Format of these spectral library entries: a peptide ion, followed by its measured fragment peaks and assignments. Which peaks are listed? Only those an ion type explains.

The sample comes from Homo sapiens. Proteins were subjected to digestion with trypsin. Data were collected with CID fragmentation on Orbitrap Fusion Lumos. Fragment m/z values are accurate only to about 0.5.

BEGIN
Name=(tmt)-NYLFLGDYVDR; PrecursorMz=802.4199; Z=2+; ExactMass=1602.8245
|mz|INTENSITY|assignment|
|:-:|:-:|:-:|
|1429.7|42.7|b10|
|1260.7|14.5|y10|
|1215.7|9.7|b8|
|1097.6|21.4|y9|
|1052.6|100.0|b7|
|984.5|24.3|y8|
|880.6|18.9|b5|
|837.5|10.6|y7|
|793.7|25.8|precursor-H2O^2|
|767.5|29.8|b4|
|739.5|6.4|a4|
|724.4|14.3|y6|
|620.4|24.1|b3|
|552.3|80.5|y4|
|534.3|6.5|y4-H2O|
|507.3|18.1|b2|
|479.3|9.8|a2|
|344.2|11.2|b1|
END
Probability: 99%

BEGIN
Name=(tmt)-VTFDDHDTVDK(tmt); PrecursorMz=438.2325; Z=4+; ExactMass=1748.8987
|mz|INTENSITY|assignment|
|:-:|:-:|:-:|
|807.4|11.5|b5|
|693.3|8.0|b4 iso1|
|692.4|46.9|b4|
|660.8|17.4|y9^2|
|587.4|28.4|y8^2|
|578.5|19.8|y8-H2O^2|
|472.4|21.7|y6^2|
|403.8|24.2|y5^2|
|376.3|17.0|y1|
|353.5|97.4|y7^3|
|346.2|100.0|y4^2|
|329.2|11.6|b1|
|315.2|25.4|y6^3|
END
Probability: 99%